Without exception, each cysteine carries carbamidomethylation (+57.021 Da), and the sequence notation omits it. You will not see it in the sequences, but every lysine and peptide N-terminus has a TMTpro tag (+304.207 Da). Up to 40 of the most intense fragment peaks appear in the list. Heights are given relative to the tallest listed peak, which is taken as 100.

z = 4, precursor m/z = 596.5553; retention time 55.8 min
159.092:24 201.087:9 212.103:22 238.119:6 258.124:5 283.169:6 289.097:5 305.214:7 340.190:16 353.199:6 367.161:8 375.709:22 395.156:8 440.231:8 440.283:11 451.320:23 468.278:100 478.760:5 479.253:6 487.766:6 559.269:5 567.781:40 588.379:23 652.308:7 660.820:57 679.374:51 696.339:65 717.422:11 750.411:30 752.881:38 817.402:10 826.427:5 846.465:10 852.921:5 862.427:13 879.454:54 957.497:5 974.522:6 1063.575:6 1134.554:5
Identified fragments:
mz,ion
451.320,y1 +K
588.379,y2 +H
717.422,y3 +E
846.465,y4 +E
974.522,y5 +Q
487.766,y5 2+
1134.554,y6 +C
567.781,y6 2+
660.820,y7 2+ +W
696.339,y8 2+ +A
752.881,y9 2+ +L
817.402,y10 2+ +E
852.921,y11 2+ +A
468.278,b1 +Y
679.374,b3 +PN
750.411,b4 +A
879.454,b5 +E
1063.575,b7 +LA
957.497,y5-NH3
478.760,y5-H2O 2+
479.253,y5-NH3 2+
559.269,y6-NH3 2+
652.308,y7-NH3 2+
862.427,b5-NH3
440.283,a1
201.087,int(AE)
212.103,int(PN)
258.124,int(AW)
289.097,int(CQ)
159.092,W immonium
305.214,whole tag
Likeliest peptide: YPNAELAWCQEEHK (0.99)
Modified residues: only the fixed ones
Molecular formula: C94[13C]14H161N23[15N]4O31S
Calculated monoisotopic mass: 2382.1924 Da
Share of listed intensity explained: 89%
Cleavages seen: 12 of 13
Protein: 2-oxoglutarate dehydrogenase complex component E1 (Ogdh, Q60597)
Order not shown by the fragments: P2-N3

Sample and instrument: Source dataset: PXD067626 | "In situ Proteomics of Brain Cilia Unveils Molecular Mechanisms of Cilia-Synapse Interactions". The sample is from Mus musculus. Digestion enzyme: trypsin. MS/MS fragmentation: HCD.